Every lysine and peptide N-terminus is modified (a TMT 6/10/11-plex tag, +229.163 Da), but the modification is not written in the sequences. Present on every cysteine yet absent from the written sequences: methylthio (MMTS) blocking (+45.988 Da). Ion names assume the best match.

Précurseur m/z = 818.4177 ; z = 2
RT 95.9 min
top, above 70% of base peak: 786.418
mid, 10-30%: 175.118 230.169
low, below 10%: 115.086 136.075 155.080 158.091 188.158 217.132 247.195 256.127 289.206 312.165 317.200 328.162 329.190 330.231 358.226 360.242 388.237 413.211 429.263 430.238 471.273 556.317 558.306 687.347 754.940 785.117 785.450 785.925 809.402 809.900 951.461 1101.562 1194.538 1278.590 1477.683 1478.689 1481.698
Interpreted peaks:
175.118 y1
430.238 y4
1101.562 y11
317.200 b1
388.237 b2
158.091 y1-NH3
413.211 y4-NH3
471.273 b3-CH4SO
289.206 a1
360.242 a2
786.418 precursor-CH4SO^2+
809.900 precursor-NH3^2+
256.127 int ASP
230.169 intact tag
Peptide matches:
1) SAM(+15.99)PFTASPAPGTR, fairly confident, 90%
Calculated monoisotopic mass: 1634.8289 Da; Matched intensity: 61%; Cleavages seen: 5 of 13; Protein: PDZ and LIM domain protein 1 (Pdlim1, P52944); Residues: 123-136; Observed mass: 1634.821 Da

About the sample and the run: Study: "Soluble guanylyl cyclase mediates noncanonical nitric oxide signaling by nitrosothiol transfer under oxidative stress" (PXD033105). The study covers Mus musculus and Rattus norvegicus. Digested with trypsin. The data come from Q Exactive HF.